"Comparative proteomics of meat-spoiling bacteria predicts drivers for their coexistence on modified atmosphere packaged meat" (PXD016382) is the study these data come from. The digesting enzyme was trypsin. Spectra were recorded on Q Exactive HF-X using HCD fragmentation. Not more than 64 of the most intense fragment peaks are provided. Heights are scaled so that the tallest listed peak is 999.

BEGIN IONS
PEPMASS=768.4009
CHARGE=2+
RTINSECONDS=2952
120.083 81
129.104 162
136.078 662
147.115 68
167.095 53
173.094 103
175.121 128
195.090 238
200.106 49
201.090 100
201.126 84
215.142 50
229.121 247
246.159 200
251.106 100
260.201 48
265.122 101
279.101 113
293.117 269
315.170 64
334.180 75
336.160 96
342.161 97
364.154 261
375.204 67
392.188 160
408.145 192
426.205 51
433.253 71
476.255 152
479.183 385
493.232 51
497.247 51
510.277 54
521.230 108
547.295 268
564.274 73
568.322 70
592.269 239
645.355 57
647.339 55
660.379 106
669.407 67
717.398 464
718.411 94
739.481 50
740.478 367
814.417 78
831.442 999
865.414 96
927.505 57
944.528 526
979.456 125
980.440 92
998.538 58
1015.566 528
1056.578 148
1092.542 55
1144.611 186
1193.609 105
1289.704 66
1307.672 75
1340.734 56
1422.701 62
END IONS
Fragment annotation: 175.121 (y1+), 246.159 (y2+), 375.204 (y3+), 476.255 (y4+), 547.295 (y5+), 660.379 (y6+), 717.398 (y7+), 831.442 (y8+), 944.528 (y9+), 1015.566 (y10+), 1144.611 (y11+), 1307.672 (y12+), 1422.701 (y13+), 229.121 (b2+), 392.188 (b3+), 521.230 (b4+), 592.269 (b5+), 814.417 (y8-NH3+), 927.505 (y9-NH3+), 998.538 (y10-NH3+), 201.126 (a2+), 493.232 (a4+), 564.274 (a5+), 173.094 (AT internal), 201.090 (EA internal), 251.106 (DY-CO internal), 265.122 (YE-CO internal), 279.101 (DY internal), 293.117 (YE internal), 364.154 (YEA internal), 408.145 (DYE internal), 479.183 (DYEA internal), 136.078 (Imm-Y)
Peptide matches:
#1 IDYEAINGLATEAR - almost certain, 99%
Modifications: none; Elemental formula: C66H106N18O24; Monoisotopic mass: 1534.7627 Da; Bonds covered: 13 of 13; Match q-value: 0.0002; Protein: tRNA uridine 5-carboxymethylaminomethyl modification enzyme MnmG (mnmG, A0AAW9JS94); Protein's organism: Carnobacterium maltaromaticum; Neutral mass: 1534.787 Da; Order taken from the database: none